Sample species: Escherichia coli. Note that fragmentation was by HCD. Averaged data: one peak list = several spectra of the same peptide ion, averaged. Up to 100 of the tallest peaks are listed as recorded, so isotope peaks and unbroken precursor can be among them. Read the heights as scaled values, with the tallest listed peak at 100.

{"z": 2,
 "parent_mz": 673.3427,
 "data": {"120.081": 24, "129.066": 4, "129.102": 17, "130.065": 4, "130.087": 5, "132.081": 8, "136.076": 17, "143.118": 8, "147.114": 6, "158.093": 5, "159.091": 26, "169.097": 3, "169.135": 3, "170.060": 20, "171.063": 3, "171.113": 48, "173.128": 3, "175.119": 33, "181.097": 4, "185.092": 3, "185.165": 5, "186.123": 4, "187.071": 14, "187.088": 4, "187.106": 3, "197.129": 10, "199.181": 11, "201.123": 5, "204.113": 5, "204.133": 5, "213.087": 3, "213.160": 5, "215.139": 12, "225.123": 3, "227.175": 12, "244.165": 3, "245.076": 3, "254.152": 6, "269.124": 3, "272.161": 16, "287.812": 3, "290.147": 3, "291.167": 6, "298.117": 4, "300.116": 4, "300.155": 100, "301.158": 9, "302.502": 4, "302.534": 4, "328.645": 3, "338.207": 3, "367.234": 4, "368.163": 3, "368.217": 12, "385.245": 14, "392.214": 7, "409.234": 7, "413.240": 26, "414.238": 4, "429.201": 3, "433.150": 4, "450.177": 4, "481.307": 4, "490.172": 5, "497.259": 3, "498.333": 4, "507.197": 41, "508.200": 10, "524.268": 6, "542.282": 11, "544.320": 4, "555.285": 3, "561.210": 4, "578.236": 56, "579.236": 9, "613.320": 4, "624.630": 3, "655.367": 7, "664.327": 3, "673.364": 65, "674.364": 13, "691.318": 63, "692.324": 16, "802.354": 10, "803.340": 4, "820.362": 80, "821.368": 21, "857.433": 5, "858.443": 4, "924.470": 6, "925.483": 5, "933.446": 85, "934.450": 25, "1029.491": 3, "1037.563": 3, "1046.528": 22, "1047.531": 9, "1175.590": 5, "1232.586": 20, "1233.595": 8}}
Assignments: y1+ +R at 175.119 | y2+ +D at 290.147 | y3+ +C(+57.02) at 450.177 | y4+ +G at 507.197 | y5+ +A at 578.236 | y6+ +L at 691.318 | y7+ +E at 820.362 | y8+ +L at 933.446 | y9+ +I at 1046.528 | y11+ +GE at 1232.586 | b2+ +IG at 171.113 | b3+ +E at 300.155 | b4+ +I at 413.240 | b6+ +LE at 655.367 | y1-NH3+ at 158.093 | y3-NH3+ at 433.150 | y4-NH3+ at 490.172 | y5-NH3+ at 561.210 | y7-H2O+ at 802.354 | y7-NH3+ at 803.340 | a2+ at 143.118 | a3+ at 272.161 | a4+ at 385.245 | int AG at 129.066 | int GE at 187.071 | int IL-CO at 199.181 | int IL at 227.175 | b3+ M+1 at 301.158 | b4+ M+1 at 414.238 | y4+ M+1 at 508.200 | y5+ M+1 at 579.236 | y6+ M+1 at 692.324 | y7+ M+1 at 821.368 | y8+ M+1 at 934.450 | y9+ M+1 at 1047.531 | y11+ M+1 at 1233.595
Ranking:
1. IGEILELAGC(+57.02)DR (confident, 99%)
Modified residues: carbamidomethylation on C10; Formula: C56H96N16O20S; Matched intensity: 65%; Source protein: Transaldolase B (talB, P0A870)